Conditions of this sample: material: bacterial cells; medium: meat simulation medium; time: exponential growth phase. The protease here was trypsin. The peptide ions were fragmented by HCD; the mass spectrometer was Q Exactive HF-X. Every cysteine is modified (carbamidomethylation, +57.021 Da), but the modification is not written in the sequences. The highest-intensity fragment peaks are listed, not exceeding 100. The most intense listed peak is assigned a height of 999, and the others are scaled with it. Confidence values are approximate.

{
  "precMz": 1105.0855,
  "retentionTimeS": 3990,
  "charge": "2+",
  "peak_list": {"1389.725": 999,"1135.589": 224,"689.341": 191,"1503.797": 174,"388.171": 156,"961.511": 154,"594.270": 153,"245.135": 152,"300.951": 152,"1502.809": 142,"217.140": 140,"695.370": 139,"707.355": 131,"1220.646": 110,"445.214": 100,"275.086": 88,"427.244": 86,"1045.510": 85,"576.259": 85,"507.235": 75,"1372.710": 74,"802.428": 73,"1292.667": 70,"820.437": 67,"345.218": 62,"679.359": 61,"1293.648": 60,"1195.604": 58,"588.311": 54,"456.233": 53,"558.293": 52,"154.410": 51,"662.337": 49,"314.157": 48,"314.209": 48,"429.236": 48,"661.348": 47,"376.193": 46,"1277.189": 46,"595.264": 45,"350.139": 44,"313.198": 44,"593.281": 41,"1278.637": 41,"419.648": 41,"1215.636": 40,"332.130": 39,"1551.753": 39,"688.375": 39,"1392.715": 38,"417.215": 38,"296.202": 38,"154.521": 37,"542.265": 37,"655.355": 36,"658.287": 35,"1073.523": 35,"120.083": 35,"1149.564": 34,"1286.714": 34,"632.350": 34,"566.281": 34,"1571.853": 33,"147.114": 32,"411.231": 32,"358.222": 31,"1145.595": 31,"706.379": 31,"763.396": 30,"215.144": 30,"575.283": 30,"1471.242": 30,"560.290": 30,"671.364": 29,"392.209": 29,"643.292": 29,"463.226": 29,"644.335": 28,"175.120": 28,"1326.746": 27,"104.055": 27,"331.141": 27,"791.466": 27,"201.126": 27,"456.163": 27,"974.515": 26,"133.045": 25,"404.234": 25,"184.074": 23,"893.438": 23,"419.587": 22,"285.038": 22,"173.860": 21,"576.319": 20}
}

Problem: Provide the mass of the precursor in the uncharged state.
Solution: 2208.156 Da, i.e. (m/z − 1.00728) × 2.

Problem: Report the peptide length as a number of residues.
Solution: 19 amino acid residues.

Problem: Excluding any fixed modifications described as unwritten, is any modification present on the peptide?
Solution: Yes: deamidation on N4.

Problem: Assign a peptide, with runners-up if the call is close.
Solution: MIFN[Deamidated]SILPPSFPYLNEPTK
Assignment confidence: very high

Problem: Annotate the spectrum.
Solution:
M immonium: 104.055
F immonium: 120.083
y1: 147.114
int. SI: 201.126
a2: 217.140
b2: 245.135
int. FN[Deamidated]S-H2O: 332.130
y3: 345.218
int. FN[Deamidated]S: 350.139
int. IFN[Deamidated]: 376.193
b3: 392.209
int. IFN[Deamidated]S: 463.226
b4: 507.235
b5-H2O: 576.259
y5: 588.311
b5: 594.270
a6: 679.359
b6-H2O: 689.341
y12(2+): 695.370
b6: 707.355
b7-H2O: 802.428
b7: 820.437
y8: 961.511
y10: 1195.604
y11: 1292.667
y12: 1389.725
y13: 1502.809

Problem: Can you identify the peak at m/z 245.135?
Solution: Peak m/z 245.135 -> b2: the first 2 residues (MI), charge 1+.

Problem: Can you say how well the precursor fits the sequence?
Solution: With a calculated m/z of 1105.0661, the error comes to +17.5 ppm.

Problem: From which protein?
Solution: DNA-directed RNA polymerase subunit beta' (rpoC, P77839, Brochothrix thermosphacta), residues 565 to 583.